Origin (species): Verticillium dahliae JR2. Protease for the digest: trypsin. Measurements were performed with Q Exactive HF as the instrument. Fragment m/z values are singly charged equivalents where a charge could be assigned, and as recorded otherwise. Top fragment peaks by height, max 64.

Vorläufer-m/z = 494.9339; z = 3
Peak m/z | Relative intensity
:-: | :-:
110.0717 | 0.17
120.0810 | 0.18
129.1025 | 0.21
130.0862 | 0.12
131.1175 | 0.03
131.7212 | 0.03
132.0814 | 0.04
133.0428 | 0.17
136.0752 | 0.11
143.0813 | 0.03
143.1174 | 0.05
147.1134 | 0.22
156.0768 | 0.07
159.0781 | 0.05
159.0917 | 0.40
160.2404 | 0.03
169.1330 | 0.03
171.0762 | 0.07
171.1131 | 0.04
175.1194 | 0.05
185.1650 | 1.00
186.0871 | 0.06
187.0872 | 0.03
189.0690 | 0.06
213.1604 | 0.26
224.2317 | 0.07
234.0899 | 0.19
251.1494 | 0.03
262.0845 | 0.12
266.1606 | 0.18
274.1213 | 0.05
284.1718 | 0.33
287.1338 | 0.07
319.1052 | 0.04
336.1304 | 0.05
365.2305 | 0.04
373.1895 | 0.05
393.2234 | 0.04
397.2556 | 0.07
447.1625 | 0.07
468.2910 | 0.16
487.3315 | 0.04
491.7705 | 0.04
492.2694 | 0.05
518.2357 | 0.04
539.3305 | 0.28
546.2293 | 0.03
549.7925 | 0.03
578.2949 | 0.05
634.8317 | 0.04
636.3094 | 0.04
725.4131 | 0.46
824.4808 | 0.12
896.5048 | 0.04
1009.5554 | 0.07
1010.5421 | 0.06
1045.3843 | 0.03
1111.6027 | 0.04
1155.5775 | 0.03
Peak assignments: 147.1134 (y1); 284.1718 (y2); 397.2556 (y3); 468.2910 (y4); 539.3305 (y5); 725.4131 (y6); 824.4808 (y7); 1009.5554 (y9); 213.1604 (b2); 373.1895 (b3); 129.1025 (y1-H2O); 130.0862 (y1-NH3); 266.1606 (y2-H2O); 185.1650 (a2); 143.0813 (int AA); 159.0781 (int TG); 186.0871 (int GQ); 234.0899 (int C[Carbamidomethyl]T-CO); 251.1494 (int LH); 262.0845 (int C[Carbamidomethyl]T); 274.1213 (int LC[Carbamidomethyl]); 287.1338 (int TGQ); 319.1052 (int C[Carbamidomethyl]TG); 393.2234 (int AALH); 447.1625 (int C[Carbamidomethyl]TGQ); 110.0717 (imm H); 133.0428 (imm C(cam)); 159.0917 (imm W)
Top hit: VLC[Carbamidomethyl]TGQVWAALHK
Probability: 99%
Also possible: none
Elemental formula: C67H107N19O17S
Monoisotopic mass: 1481.7813 Da
Cleavages seen: 10 of 12
Neutral mass: 1481.780 Da
Residues the ladder does not order: V1-L2, G5-Q6